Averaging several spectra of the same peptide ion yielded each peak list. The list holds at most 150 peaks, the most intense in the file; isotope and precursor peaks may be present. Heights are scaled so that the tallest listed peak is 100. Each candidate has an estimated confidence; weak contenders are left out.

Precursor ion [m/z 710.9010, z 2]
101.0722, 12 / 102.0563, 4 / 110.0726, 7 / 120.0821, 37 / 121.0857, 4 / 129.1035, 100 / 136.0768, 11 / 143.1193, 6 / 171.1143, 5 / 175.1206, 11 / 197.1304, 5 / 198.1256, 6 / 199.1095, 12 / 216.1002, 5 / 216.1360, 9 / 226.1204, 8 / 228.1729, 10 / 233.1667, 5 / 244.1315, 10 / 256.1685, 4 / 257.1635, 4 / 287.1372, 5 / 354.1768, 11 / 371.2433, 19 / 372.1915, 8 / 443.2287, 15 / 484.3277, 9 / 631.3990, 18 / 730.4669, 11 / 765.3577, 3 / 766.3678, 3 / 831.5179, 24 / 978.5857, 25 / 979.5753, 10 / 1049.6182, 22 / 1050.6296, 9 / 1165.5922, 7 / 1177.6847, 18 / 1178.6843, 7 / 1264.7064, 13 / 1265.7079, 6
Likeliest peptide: (cam)-VSQAFTVFLPVR
Estimated confidence: secure, 99%
Alternatives: none close
Modified residues: carbamidomethylation on the N-terminus; Monoisotopic mass: 1419.7874 Da; Explained intensity: 84%; Bond coverage: 10 of 11; Source protein: GMP synthase [glutamine-hydrolyzing] (guaA, P04079); Position in protein: 444-455; Organism: Escherichia coli
Assignments: 129.1035 = a1 | 120.0821 = imm(F) | 978.5857 = y8 | 831.5179 = y7 | 1049.6182 = y9 | 371.2433 = y3 | 631.3990 = y5 | 1177.6847 = y10 | 443.2287 = b4 | 1264.7064 = y11 | 101.0722 = imm(Q) | 354.1768 = b3-18 | 175.1206 = y1 | 730.4669 = y6 | 979.5753 = y8 13C | 244.1315 = b2 | 1050.6296 = y9 13C | 216.1360 = a2 | 484.3277 = y4 | 226.1204 = b2-18 | 372.1915 = b3 | 1178.6843 = y10 13C | 1265.7079 = y11 13C | 287.1372 = int. SQA | 197.1304 = int. PV | 216.1002 = int. SQ | 121.0857 = imm(F) 13C | 257.1635 = y2-17

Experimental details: The sample was sourced from Escherichia coli. The peptide ions were fragmented by HCD.